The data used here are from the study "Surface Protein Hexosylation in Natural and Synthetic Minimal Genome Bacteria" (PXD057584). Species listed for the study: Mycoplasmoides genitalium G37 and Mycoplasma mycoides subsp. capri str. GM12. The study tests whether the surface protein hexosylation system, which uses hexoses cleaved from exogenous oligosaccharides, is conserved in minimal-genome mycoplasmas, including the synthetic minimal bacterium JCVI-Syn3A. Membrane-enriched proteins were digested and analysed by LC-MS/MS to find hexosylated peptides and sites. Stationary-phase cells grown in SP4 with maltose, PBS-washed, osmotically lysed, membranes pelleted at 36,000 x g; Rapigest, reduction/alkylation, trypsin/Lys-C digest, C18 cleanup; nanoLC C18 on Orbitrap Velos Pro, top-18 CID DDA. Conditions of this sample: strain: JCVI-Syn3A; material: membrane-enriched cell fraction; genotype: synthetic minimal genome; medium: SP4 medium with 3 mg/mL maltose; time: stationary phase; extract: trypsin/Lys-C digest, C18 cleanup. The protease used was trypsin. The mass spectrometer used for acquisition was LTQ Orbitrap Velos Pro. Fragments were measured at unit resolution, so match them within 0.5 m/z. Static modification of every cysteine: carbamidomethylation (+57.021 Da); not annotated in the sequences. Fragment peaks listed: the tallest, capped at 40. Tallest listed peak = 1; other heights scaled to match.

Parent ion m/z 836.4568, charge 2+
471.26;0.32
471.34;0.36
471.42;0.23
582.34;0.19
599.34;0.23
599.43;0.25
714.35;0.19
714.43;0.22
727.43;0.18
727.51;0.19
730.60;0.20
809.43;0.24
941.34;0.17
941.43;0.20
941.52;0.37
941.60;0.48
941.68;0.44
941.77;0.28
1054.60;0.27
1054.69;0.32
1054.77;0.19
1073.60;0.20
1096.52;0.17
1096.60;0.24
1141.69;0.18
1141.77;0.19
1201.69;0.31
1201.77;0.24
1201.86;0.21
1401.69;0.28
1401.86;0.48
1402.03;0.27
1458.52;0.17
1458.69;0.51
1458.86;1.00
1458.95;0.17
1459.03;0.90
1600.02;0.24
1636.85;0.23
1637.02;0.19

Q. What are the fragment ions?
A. 471.34: y5; 599.43: y6 +Q; 727.51: y7 +Q; 941.60: y9 +IT; 1054.69: y10 +L; 1141.77: y11 +S; 1401.86: y13 +PY; 1458.86: y14 +G; 1073.60: b10; 1201.69: b11 +Q; 582.34: y6-NH3; 714.43: b7-NH3

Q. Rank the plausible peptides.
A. NVGPYSLITQQPLGGK, 99%

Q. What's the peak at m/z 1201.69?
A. The ion b11 gives the peak at m/z 1201.69; it corresponds to the first 11 residues (NVGPYSLITQQ), charge 1+.